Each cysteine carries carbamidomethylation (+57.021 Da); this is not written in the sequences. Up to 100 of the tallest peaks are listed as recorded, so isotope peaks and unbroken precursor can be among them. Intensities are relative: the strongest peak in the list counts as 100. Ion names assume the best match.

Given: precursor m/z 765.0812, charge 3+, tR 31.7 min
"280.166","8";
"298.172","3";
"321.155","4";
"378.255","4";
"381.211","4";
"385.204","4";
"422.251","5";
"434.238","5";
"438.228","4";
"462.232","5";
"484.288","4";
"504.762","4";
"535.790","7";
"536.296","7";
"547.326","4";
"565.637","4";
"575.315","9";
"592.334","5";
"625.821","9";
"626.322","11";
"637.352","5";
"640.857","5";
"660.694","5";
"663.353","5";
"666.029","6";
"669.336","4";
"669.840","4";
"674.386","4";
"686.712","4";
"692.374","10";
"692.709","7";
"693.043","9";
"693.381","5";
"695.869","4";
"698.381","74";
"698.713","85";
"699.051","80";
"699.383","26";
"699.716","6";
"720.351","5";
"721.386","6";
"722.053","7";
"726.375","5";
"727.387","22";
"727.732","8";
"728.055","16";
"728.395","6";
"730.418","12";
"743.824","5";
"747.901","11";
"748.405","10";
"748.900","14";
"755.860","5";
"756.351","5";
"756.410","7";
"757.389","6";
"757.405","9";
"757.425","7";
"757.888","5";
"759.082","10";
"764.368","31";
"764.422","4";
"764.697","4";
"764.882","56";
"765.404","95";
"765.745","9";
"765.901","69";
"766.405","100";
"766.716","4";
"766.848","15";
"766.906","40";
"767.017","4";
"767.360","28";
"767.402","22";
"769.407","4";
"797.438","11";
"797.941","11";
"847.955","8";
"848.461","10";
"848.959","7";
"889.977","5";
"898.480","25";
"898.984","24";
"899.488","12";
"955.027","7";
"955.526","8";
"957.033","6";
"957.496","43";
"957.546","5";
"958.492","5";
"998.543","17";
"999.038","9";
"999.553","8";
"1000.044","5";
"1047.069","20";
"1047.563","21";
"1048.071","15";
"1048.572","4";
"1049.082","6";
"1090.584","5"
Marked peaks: y(7) = 730.42; y(8)^2 = 422.25; y(14)^2 = 747.90; y(15)^2 = 797.44; y(16)^2 = 847.96; y(17)^2 = 898.48; y(18)^2 = 955.03; y(19)^2 = 998.54; y(19)^3 = 666.03; y(20)^2 = 1047.07; y(20)^3 = 698.38; y(21)^2 = 1090.58; y(21)^3 = 727.39; b(3) = 298.17; b(4) = 385.20; y(13)-NH3^2 = 695.87; y(17)-NH3^2 = 889.98; b(3)-H2O = 280.17; prec-H2O^3 = 759.08; y(20)^3 iso1 = 698.71; y(20)^3 iso2 = 699.05; y(20)^3 iso3 = 699.38; y(14)^2 iso1 = 748.41; y(14)^2 iso2 = 748.90; y(15)^2 iso1 = 797.94; y(16)^2 iso1 = 848.46; y(16)^2 iso2 = 848.96; y(17)^2 iso1 = 898.98; y(17)^2 iso2 = 899.49; y(18)^2 iso1 = 955.53; y(19)^2 iso1 = 999.04; y(20)^2 iso1 = 1047.56; y(20)^2 iso2 = 1048.07; y(20)^2 iso3 = 1048.57
Sequences that fit:
* LSPSLTTVSQHGIEIGEVAAKR, 0.90
Error: -9.6 ppm
Intensity explained: 42%
Bond coverage: 10 of 21
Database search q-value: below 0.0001
Neutral mass: 2292.222 Da

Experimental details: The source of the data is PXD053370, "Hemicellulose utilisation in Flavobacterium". The sample was obtained from Flavobacterium sp. F52. Cultures harvested at mid-late growth, lysed by boiling in LDS buffer, single SDS-PAGE gel band excised, reduced/alkylated, trypsin digested; nanoLC-ESI-MS/MS on Orbitrap Fusion, 60 min gradient, 25 cm column; MaxQuant LFQ. Recorded for this sample: strain: DSM2064 (UW101); material: whole cells; medium: minimal A medium with glucose. Proteins were cut into peptides with trypsin. Spectra were acquired on Orbitrap Fusion.